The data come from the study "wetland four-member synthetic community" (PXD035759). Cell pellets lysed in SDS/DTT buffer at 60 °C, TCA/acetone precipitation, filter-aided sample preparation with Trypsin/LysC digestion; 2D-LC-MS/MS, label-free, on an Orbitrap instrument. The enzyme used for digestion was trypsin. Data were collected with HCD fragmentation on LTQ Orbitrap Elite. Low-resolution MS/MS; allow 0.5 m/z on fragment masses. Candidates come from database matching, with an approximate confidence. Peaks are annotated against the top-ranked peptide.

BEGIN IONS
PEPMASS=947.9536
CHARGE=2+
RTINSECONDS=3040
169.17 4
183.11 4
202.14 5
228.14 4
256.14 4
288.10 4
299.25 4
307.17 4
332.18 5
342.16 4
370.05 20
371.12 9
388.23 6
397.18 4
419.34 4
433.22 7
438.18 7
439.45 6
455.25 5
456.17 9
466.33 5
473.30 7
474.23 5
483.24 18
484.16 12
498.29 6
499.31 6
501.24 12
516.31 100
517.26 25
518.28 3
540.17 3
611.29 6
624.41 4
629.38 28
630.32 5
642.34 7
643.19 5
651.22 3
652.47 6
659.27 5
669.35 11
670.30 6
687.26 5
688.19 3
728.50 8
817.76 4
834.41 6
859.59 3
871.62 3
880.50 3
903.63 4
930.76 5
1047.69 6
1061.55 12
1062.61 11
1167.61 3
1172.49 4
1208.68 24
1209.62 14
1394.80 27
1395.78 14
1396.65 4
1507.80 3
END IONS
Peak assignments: {"b2-H2O": 169.17, "b3-H2O": 256.14, "y3": 332.18, "b4-H2O": 370.05, "b4": 388.23, "y4": 419.34, "a5": 473.30, "b5-H2O": 483.24, "y5-H2O": 498.29, "b5": 501.24, "y5": 516.31, "y5 13C": 517.26, "y6-H2O": 611.29, "y6": 629.38, "y6 13C": 630.32, "a6": 659.27, "b6-H2O": 669.35, "b6": 687.26, "y7": 728.50, "b7": 834.41, "y8": 859.59, "y10": 1061.55, "b10": 1167.61, "y11": 1208.68, "y11 13C": 1209.62, "y12": 1394.80, "y12 13C": 1395.78, "y13": 1507.80}
Suggested sequence: EGSNLWFDSMVIPSNAK (confidence 99%)
Elemental formula: C84H127N21O27S | Share of listed intensity explained: 67% | Cleavages seen: 10 of 16 | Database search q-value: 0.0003 | Observed mass: 1893.893 Da | Order taken from the database: E1-N4, D8-S9, N15-K17